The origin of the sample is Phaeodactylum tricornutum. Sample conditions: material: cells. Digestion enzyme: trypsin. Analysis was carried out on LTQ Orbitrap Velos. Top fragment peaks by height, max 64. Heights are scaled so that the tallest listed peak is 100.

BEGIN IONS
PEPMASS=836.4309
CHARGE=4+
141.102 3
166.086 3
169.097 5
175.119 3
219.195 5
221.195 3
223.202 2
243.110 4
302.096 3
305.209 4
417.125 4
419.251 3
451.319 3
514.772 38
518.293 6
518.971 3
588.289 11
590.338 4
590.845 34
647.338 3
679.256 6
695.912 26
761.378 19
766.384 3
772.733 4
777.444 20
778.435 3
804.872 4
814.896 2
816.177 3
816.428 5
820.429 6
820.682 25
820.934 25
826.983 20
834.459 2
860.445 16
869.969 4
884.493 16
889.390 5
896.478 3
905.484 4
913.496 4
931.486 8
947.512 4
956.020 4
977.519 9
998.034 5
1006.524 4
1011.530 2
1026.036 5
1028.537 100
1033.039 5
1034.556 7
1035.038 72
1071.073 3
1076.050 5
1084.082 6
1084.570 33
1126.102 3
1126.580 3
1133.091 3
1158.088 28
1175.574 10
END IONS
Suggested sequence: (itraq8)-NQSNK(itraq8)PIYVDGEDVM(ox)PAVNETLER [0.99]
Elemental formula: C129[13C]14H232N38[15N]2O49S
Theoretical neutral mass: 3341.7023 Da
Error: -2.3 ppm
Intensity explained: 73%
Backbone bonds with an ion: 16 of 23
Order not shown by the fragments: Q2-K5, P6-I7, G11-E12, T21-E23
Annotated peaks: 175.119 is y(1); 518.293 is y(4); 647.338 is y(5); 761.378 is y(6); 860.445 is y(7); 931.486 is y(8); 1028.537 is y(9); 514.772 is y(9)(2+); 1175.574 is y(10); 588.289 is y(10)(2+); 419.251 is b(1); 590.845 is b(5)(2+); 695.912 is b(7)(2+); 777.444 is b(8)(2+); 826.983 is b(9)(2+); 884.493 is b(10)(2+); 977.519 is b(12)(2+); 1035.038 is b(13)(2+); 1084.570 is b(14)(2+); 1158.088 is b(15)(2+); 1026.036 is b(13)-H2O(2+); 1076.050 is b(14)-NH3(2+); 820.429 is p-CH4SO(4+); 141.102 is internal-PA-CO; 169.097 is internal-PA; 302.096 is internal-DGE; 417.125 is internal-DGED